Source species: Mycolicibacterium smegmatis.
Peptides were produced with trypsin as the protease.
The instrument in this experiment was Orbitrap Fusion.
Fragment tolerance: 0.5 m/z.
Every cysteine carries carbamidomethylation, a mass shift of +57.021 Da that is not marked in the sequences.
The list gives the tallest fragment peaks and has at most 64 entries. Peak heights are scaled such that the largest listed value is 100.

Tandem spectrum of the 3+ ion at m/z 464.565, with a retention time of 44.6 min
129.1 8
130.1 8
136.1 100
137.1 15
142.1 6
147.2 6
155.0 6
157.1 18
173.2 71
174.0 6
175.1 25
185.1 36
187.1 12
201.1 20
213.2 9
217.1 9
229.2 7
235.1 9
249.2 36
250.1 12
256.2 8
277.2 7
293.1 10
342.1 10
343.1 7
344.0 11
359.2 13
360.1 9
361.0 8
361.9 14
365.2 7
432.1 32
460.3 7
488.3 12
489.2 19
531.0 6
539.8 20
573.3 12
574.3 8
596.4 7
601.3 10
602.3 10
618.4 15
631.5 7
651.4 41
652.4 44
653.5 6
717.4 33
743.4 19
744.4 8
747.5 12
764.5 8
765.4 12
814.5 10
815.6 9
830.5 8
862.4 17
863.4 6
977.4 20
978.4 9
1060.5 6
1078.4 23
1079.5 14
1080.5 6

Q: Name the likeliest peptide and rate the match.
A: LSLTDDEWREK (firm)

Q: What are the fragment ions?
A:
147.2,y1
618.4,y4
747.5,y5
862.4,y6
977.4,y7
489.2,y7^2+
1078.4,y8
539.8,y8^2+
596.4,y9^2+
201.1,b2
129.1,y1-H2O
130.1,y1-NH3
601.3,y4-NH3
365.2,y5-H2O^2+
1060.5,y8-H2O
531.0,y8-H2O^2+
173.2,a2
432.1,y6^2+ or y3
863.4,y6 13C
978.4,y7 13C
1079.5,y8 13C

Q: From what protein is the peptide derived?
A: peptide-methionine (R)-S-oxide reductase (MSMEI_2715, I7FK99), residues 8 to 18.

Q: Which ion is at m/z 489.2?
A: The peak at m/z 489.2 is y7^2+: the last 7 residues (DDEWREK), charge 2+.